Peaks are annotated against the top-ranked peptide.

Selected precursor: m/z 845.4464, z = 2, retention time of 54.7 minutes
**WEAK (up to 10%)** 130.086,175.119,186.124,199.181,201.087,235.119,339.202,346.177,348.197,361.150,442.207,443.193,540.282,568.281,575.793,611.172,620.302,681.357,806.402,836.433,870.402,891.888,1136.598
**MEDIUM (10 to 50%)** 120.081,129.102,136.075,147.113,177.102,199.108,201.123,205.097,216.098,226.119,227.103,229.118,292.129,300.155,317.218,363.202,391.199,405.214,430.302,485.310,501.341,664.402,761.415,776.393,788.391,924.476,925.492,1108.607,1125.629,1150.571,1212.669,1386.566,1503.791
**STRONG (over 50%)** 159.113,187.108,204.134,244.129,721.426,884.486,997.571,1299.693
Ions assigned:
147.113,y1
204.134,y2
317.218,y3
430.302,y4
501.341,y5
664.402,y6
721.426,y7
884.486,y8
997.571,y9
1125.629,y10
1212.669,y11
1299.693,y12
1503.791,y14
187.108,b2
244.129,b3
391.199,b4
806.402,b8
129.102,y1-H2O
130.086,y1-NH3
186.124,y2-H2O
1108.607,y10-NH3
226.119,b3-H2O
788.391,b8-H2O
159.113,a2
363.202,a4
836.433,p-H2O^2+
177.102,internal GF-CO
205.097,internal GF
216.098,internal SQ
292.129,internal GFS
405.214,internal QLY
120.081,imm(F)
136.075,imm(Y)
Interpretation: SVGFSSQLYGYALLGK (confidence 99%)
Mods: none; Monoisotopic mass: 1688.8774 Da; Share of listed intensity explained: 75%; Backbone bonds with an ion: 14 of 15; Protein match: Small ribosomal subunit protein mS27 (MRPS27, Q92552); Position in protein: 218-233; Observed mass: 1688.878 Da

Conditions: This one is from Homo sapiens. Ion dissociation was performed by HCD.